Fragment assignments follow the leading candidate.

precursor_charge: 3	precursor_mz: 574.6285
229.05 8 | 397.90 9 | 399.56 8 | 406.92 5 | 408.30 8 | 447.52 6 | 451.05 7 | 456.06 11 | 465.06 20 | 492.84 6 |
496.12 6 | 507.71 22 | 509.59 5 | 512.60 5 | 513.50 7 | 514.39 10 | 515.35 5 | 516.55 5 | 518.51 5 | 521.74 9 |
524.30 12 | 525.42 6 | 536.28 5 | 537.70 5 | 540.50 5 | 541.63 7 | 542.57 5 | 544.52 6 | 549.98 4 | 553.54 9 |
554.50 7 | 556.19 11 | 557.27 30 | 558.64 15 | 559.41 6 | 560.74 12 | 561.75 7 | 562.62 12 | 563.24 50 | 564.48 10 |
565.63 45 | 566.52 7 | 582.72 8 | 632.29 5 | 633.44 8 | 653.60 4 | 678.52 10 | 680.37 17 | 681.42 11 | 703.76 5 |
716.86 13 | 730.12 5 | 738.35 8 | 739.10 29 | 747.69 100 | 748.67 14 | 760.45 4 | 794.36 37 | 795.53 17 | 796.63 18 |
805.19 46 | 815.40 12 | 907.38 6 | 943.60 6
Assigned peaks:
524.30 → y4
680.37 → y6 +GV
794.36 → y7 +N
397.90 → y7(2+)
907.38 → y8 +L
518.51 → y9(2+) +Q
747.69 → y13(2+)
805.19 → y14(2+) +D
229.05 → b2 +ID
815.40 → b7
408.30 → b7(2+)
465.06 → b8(2+) +L
521.74 → b9(2+) +N
795.53 → y7 13C
Assignment: IDSKDQQLNGVFTEK
Probability correct: 99%
Mods: none
Formula: C74H120N20O27
Precursor error: +0.3 ppm
Share of listed intensity explained: 37%
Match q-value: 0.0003
Order taken from the database: S3-Q6, G10-V11, F12-K15

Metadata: The study covers Bathymodiolus thermophilus and Bathymodiolus azoricus. Conditions of this sample: material: gill tissue. Protein digestion was performed with trypsin. Fragment masses are of low resolution, good to about 0.5 m/z.